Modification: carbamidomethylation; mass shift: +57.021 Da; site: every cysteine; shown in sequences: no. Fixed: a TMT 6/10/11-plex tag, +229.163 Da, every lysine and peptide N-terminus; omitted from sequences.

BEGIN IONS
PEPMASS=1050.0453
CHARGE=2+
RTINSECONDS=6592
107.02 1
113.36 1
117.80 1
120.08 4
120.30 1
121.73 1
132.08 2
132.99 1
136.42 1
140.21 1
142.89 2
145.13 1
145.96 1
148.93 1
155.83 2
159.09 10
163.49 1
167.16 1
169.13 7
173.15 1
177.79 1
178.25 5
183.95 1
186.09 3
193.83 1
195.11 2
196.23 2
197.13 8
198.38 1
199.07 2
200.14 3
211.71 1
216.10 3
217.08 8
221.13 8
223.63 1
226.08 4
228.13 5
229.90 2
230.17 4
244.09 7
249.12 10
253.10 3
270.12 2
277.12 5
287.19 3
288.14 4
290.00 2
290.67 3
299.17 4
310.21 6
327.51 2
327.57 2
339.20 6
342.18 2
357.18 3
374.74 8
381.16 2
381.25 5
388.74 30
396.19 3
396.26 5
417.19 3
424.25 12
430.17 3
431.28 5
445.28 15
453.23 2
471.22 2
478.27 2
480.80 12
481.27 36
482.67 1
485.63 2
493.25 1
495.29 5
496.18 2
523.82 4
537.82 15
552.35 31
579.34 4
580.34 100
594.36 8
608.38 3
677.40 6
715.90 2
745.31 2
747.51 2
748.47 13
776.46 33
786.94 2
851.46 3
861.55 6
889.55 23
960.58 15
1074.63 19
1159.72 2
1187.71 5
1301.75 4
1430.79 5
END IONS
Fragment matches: b1+ = 287.19, b2+ = 424.25, b3+ = 481.27, b4+ = 580.34, b5+ = 677.40, b6+ = 776.46, b7+ = 889.55, b8+ = 960.58, b8++ = 480.80, b9+ = 1074.63, b9++ = 537.82, b10+ = 1187.71, b10++ = 594.36, b11+ = 1301.75, b12+ = 1430.79, b12++ = 715.90, y2-H2O+ = 217.08, a2+ = 396.26, a4+ = 552.35, a6+ = 748.47, a7+ = 861.55, a10+ = 1159.72, internal VP-CO = 169.13, internal AN = 186.09, internal VP = 197.13, internal NL-CO = 200.14, internal NE-CO = 216.10, internal TF-CO = 221.13, internal NE-H2O = 226.08, internal NL = 228.13, internal NE = 244.09, internal TF = 249.12, internal WT-H2O = 270.12, internal FE = 277.12, internal WT = 288.14, internal IAN = 299.17, internal PVI = 310.21, internal NLN = 342.18, internal LNE = 357.18, internal PVIA = 381.25, internal NEW = 430.17, internal NLNE = 471.22, internal PVIAN = 495.29, internal PVIANL = 608.38, immonium F = 120.08, immonium W = 159.09, tag ion = 230.17
Putative peptide: GHGVPVIANLNEWTFES 0.99
Modifications: only the fixed ones; Formula: C93[13C]4H144N23[15N]O28; Monoisotopic mass: 2098.0686 Da; Mass error: +3.5 ppm; Explained intensity: 76%; Bonds covered: 12 of 16; Protein: Extracellular solute-binding protein family 5 (Dhaf_1271, B8G1B3); Protein's organism: Desulfitobacterium hafniense; Measured neutral mass: 2098.076 Da; Peptide ends: one end was not made by the enzyme

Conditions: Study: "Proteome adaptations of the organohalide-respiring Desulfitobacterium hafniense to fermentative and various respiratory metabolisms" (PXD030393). The sample was obtained from Desulfitobacterium hafniense DCB-2. The sample: strain: DCB-2; material: cells; extract: OFF-Gel peptide fraction; fraction: 03. Peptides were generated by digestion with trypsin. The peptide ions were fragmented by HCD; the mass spectrometer was Orbitrap Fusion Lumos.